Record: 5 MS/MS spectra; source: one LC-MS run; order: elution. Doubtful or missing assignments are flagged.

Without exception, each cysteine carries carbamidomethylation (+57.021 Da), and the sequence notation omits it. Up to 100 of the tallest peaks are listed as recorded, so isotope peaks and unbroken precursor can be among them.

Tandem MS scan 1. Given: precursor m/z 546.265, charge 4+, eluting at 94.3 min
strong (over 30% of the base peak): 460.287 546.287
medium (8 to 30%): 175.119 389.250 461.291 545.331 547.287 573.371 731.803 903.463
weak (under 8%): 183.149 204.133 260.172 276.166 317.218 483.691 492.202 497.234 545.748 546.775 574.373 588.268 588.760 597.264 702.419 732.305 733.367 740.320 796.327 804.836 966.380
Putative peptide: QGKEDCHGAPLGNDEIALTR via the M+1 peak (prob. 90%)
Order not fixed by the main ion series: Q1-A9, P10-D14
Fragment ions:
- y1, 175.119
- y2, 276.166
- y3, 389.250
- y4, 460.287
- y4+i, 461.291
- b9-NH3(2+), 483.691
- b9(2+), 492.202
- int PLGND, 497.234
- y5, 573.371
- y5+i, 574.373
- b11-H2O(2+), 588.268
- b11-NH3(2+), 588.760
- y6, 702.419
- b14-NH3(2+), 731.803
- b14-NH3(2+)+i, 732.305
- b14(2+), 740.320
- b15-NH3(2+), 796.327
- b15(2+), 804.836
- b9-NH3, 966.380

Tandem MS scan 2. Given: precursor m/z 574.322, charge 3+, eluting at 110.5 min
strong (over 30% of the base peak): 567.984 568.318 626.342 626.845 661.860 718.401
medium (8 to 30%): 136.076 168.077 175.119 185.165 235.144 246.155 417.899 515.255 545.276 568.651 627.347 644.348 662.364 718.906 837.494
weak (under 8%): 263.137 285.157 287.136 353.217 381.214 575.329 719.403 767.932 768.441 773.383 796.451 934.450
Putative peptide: QGVLAPQERPDVAALR via the M+1 peak (prob. 65%) / QGVIAPQERPDVAALR via the M+1 peak (prob. 25%)
The sequence fits with Ile and with Leu.
Fragment ions (first sequence):
- b2-H2O, 168.077
- y1, 175.119
- b3, 285.157
- b4-NH3, 381.214
- precursor-H2O(3+), 567.984
- precursor-H2O(3+)+i, 568.318
- precursor-H2O(3+)+2i, 568.651
- y11(2+), 626.342
- y11(2+)+i, 626.845
- y11(2+)+2i, 627.347
- y12(2+), 661.860
- y12(2+)+i, 662.364
- y13(2+), 718.401
- y13(2+)+i, 718.906
- y13(2+)+2i, 719.403
- y14(2+), 767.932
- y15(2+), 796.451

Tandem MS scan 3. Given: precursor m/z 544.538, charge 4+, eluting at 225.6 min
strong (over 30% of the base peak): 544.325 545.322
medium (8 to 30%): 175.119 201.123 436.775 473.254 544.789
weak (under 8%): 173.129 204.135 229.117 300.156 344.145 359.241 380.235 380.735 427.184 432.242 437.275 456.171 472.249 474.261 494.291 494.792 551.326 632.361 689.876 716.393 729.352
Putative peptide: LNPQDDLDYLDIPAFLRR via the M+1 peak (prob. 80%) / LN(+0.98)PQDDLDYLDIPAFLRR (prob. 10%)
The extra dalton could be deamidation or an isotope peak.
Fragment ions (first sequence):
- y1, 175.119
- int DDL, 344.145
- y6(2+), 380.235
- y6(2+)+i, 380.735
- y7(2+), 436.775
- y7(2+)+i, 437.275
- int PQDD, 456.171
- y8(2+), 494.291
- y8(2+)+i, 494.792
- y10(2+), 632.361
- y11(2+), 689.876

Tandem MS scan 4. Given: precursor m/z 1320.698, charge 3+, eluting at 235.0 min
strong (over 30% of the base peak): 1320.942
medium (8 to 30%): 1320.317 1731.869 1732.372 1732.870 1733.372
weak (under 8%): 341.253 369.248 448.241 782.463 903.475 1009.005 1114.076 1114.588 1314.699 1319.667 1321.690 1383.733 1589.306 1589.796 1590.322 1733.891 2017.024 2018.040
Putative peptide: LAALKPGMPWEPGVALTPLPEPGKVDYLDGLVADATEK via the M+1 peak (prob. 60%)
Fragment ions:
- a4, 341.253
- b4, 369.248
- y4, 448.241
- b8, 782.463
- y9, 903.475
- y19(2+), 1009.005
- y21(2+), 1114.076
- y21(2+)+i, 1114.588
- precursor-NH3(3+), 1314.699
- y30(2+), 1589.306
- y30(2+)+i, 1589.796
- y33(2+), 1731.869
- y33(2+)+i, 1732.372
- y33(2+)+2i, 1732.870
- y33(2+)+3i, 1733.372
- y19, 2017.024
- y19+i, 2018.040

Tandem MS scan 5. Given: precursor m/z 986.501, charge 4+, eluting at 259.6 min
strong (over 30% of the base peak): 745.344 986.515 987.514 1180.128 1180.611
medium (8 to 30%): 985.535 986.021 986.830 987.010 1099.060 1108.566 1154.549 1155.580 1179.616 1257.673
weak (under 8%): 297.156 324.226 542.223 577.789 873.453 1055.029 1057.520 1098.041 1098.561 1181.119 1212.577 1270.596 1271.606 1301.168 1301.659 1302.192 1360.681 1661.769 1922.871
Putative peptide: QQQSPSQLADAWSGVPLLLLFDWFCDWTHLILR via the M+2 peak (prob. 55%)
Fragment ions:
- int PLL, 324.226
- b11, 1154.549
- y18(2+), 1179.616
- y18(2+)+i, 1180.128
- y20(2+), 1257.673
- y21(2+), 1301.168
- y21(2+)+i, 1301.659
- y10, 1360.681
- y12, 1661.769

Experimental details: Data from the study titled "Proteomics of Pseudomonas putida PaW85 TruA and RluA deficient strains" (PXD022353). In terms of species, the sample is from Pseudomonas putida KT2440. enzyme=trypsin. The experiment used LTQ Orbitrap XL as its mass spectrometer.